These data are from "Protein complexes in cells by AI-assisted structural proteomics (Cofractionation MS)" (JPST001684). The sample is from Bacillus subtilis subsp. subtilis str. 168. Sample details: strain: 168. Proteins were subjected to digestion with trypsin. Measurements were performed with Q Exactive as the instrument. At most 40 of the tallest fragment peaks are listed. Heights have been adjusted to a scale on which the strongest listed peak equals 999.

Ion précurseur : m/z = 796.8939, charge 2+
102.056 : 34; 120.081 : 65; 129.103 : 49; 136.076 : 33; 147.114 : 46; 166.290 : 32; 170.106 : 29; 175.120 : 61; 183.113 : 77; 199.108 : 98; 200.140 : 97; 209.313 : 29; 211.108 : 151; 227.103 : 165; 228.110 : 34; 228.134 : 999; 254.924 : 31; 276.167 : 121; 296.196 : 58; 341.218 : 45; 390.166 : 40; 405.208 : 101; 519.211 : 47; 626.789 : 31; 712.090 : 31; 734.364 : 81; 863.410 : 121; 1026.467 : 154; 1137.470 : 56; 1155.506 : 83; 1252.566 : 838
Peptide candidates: {"LNLPEYEITDETR": "very high"}
Formula: C69H109N17O26
Monoisotopic mass: 1591.7730 Da
Mass error: +0.2 ppm
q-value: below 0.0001
Source protein: Chemotaxis protein CheW (cheW, P39802)
Protein positions: 67-79
Taxon: Bacillus subtilis
Interpreted peaks: 228.13 -> b2, 1252.57 -> y10, 227.10 -> internal-PE, 1026.47 -> y8, 211.11 -> b2-NH3, 276.17 -> y2, 863.41 -> y7, 405.21 -> y3, 199.11 -> internal-PE-CO, 200.14 -> a2, 1155.51 -> y9, 734.36 -> y6, 175.12 -> y1, 519.21 -> internal-PEYE, 341.22 -> b3, 390.17 -> internal-PEY, 102.06 -> E immonium, 136.08 -> Y immonium, 626.79 -> y10++